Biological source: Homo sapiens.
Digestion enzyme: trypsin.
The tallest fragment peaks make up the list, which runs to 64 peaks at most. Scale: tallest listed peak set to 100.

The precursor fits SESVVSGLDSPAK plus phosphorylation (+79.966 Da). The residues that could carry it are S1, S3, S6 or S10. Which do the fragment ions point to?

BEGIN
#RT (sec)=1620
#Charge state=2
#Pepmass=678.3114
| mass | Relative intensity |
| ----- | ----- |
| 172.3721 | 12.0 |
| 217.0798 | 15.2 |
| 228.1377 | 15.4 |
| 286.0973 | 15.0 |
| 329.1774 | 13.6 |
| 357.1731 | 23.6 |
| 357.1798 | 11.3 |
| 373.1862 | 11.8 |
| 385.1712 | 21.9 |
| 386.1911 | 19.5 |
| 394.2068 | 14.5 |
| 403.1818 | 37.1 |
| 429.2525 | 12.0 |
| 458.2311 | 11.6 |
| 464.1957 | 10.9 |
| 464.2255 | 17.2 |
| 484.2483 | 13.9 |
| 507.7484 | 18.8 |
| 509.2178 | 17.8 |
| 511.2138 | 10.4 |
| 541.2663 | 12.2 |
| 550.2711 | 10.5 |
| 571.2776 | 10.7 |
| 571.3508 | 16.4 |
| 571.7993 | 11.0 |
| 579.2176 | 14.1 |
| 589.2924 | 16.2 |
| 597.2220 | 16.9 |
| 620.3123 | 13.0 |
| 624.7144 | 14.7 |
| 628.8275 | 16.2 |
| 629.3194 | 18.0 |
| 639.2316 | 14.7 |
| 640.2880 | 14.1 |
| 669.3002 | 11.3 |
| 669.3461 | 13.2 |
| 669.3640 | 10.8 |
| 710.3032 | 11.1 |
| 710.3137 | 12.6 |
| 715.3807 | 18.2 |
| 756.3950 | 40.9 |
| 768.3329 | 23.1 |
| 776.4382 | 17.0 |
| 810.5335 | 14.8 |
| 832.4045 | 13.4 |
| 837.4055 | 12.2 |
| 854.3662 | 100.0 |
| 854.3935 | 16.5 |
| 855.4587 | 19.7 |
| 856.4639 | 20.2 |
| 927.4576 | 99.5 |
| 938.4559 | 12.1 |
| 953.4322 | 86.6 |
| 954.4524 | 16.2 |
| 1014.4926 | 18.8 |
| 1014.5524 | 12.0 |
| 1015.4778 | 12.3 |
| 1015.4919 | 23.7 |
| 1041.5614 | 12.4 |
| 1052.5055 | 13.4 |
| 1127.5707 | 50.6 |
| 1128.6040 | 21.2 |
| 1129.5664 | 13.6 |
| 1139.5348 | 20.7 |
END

The ion evidence from y5 at 597.2220 and y6 at 710.3137 matches a modified S10 and not a modification on S6. b4 at 403.1818, y8 at 854.3662 and y9 at 953.4322 can be explained by S10 but not by S3. When tested against b4 at 403.1818, y8 at 854.3662 and y9 at 953.4322, the placement at S10 holds and the placement at S1 does not. The modified site is S10, giving SESVVSGLDS[Phospho]PAK.

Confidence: 99%
Fragment assignments: 217.08 = b2; 385.17 = b4-18; 403.18 = b4; 464.20 = y4-18; 571.28 = b6-18; 579.22 = y5-18; 597.22 = y5; 629.32 = precursor-98(2+); 669.30 = precursor-18(2+); 669.36 = y7-98; 710.31 = y6; 756.40 = y8-98; 854.37 = y8; 855.46 = y9-98; 856.46 = y9-98 13C; 953.43 = y9; 1041.56 = y11-98; 1052.51 = y10; 1139.53 = y11